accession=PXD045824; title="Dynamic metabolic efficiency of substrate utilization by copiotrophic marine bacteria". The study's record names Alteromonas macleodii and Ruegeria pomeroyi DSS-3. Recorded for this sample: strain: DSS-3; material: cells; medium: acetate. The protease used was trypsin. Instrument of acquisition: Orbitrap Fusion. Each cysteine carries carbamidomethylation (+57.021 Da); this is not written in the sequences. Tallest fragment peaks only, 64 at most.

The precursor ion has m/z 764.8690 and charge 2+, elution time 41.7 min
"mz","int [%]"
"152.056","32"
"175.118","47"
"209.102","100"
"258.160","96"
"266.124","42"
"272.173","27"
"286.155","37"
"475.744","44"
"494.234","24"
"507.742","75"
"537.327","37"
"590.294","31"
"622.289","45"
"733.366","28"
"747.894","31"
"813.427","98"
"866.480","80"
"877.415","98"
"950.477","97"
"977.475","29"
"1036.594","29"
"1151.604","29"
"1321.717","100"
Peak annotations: 175.12 -> y1, 258.16 -> a2, 272.17 -> y2, 286.16 -> b2, 475.74 -> y10-CH4SO 2+, 507.74 -> y10 2+, 590.29 -> y12-CH4SO 2+, 622.29 -> y12 2+, 877.42 -> y9, 950.48 -> y10-CH4SO
Candidates, best first:
* WVTQHGGAM(+15.99)ATTPR 0.90
Mods: oxidation on M9
Explained intensity: 48%
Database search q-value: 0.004
Organism: Ruegeria pomeroyi
Neutral mass: 1527.723 Da
Order not fixed by the main ion series: W1-V2, T3-Q4, G6-T12